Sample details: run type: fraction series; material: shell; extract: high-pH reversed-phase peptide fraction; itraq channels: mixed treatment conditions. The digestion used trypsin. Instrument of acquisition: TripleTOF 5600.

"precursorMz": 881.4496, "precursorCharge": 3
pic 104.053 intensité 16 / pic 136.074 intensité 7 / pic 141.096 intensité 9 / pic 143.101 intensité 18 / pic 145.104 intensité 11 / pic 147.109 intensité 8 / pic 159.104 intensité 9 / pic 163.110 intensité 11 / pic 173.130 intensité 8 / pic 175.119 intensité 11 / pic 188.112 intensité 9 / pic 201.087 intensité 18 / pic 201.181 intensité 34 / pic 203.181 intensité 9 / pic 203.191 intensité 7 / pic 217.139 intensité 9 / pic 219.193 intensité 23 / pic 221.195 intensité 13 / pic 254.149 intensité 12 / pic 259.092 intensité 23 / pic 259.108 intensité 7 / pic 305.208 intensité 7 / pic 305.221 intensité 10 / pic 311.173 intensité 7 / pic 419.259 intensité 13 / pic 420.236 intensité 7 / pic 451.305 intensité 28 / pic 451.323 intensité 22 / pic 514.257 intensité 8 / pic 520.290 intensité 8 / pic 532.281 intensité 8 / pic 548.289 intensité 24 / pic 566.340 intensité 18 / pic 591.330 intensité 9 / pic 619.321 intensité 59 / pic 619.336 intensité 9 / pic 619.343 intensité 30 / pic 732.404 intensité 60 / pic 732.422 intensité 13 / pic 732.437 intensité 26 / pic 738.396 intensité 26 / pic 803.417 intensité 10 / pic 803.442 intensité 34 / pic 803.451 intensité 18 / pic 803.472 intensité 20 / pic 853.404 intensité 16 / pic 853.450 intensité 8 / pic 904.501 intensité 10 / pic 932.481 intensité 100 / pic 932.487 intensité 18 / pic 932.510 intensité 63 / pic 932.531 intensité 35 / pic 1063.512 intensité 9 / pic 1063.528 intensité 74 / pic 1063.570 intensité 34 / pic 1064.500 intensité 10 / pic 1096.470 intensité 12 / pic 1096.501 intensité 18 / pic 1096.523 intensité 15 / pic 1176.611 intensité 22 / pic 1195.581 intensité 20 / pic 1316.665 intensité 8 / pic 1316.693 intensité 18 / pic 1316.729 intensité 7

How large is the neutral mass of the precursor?
The calculation (m/z − 1.00728) × 3 returns 2641.327 Da.

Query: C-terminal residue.
It is lysine (K).

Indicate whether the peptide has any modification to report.
Yes, specifically an iTRAQ 8-plex tag on the N-terminus and an iTRAQ 8-plex tag on K19.

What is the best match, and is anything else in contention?
#1 [iTRAQ8plex]-NEAIAEMIASLVNEDGDDK[iTRAQ8plex], confident

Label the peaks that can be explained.
104.053 [immonium M] | 419.259 [b_1] | 451.323 [y_1] | 548.289 [b_2] | 566.340 [y_2] | 591.330 [a_3] | 619.336 [b_3] | 732.422 [b_4] | 738.396 [y_4] | 803.451 [b_5] | 853.404 [y_5] | 904.501 [a_6] | 932.510 [b_6] | 1063.528 [b_7] | 1096.501 [y_7] | 1176.611 [b_8] | 1195.581 [y_8] | 1316.693 [b_10-H2O]

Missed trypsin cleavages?
No site was missed.

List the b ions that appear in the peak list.
b1, b2, b3, b4, b5, b6, b7 and b8.

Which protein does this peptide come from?
Root-knot resistance protein (DS421_19g650280, A0A6B9V813), residues 25 to 43.